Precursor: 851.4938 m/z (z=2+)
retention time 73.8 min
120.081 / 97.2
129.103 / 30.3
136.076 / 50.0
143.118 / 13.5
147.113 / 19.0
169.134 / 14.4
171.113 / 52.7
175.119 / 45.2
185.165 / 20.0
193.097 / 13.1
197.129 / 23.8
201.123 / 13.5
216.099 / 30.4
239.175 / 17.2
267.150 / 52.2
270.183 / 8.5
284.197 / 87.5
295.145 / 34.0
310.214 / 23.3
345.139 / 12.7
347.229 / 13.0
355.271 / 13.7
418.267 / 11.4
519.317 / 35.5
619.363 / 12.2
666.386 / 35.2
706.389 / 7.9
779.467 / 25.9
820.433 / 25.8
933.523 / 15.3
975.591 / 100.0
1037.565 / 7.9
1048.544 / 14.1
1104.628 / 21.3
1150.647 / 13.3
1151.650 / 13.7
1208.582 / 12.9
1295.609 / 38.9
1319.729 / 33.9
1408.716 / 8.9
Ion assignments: y1 at 147.11 | y3 at 347.23 | y4 at 418.27 | y5 at 519.32 | y6 at 666.39 | y7 at 779.47 | y9 at 975.59 | y10 at 1104.63 | y12 at 1319.73 | b2 at 171.11 | b3 at 284.20 | y1-H2O at 129.10 | a2 at 143.12 | internal-PV-CO at 169.13 | internal-PV at 197.13 | internal-SI at 201.12 | internal-SQ at 216.10 | internal-GLV at 270.18 | internal-PVL at 310.21 | internal-SQE at 345.14 | F immonium at 120.08
Leading candidate: IGLVSQEPVLFTASIK
ID confidence: confident, 99%
PTMs: none
Calculated mass: 1700.9713 Da
Share of listed intensity explained: 63%
Backbone bonds with an ion: 11 of 15
Measured neutral mass: 1700.973 Da
Residues whose order the peaks leave open: I1-G2, S5-Q6, P8-V9, S14-I15

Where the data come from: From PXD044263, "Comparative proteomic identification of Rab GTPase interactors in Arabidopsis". The sample originates from Arabidopsis thaliana. The sample: strain: Col-0; material: roots; treatment: naphthyl acetic acid; dose: 5 µM; time: 3 days after treatment (17 days growth); medium: 0.3x Murashige and Skoog, 1% sucrose, liquid; extract: anti-GFP co-immunoprecipitation of crosslinked microsomes. The protein sample was treated with trypsin for digestion. The instrument was Q Exactive.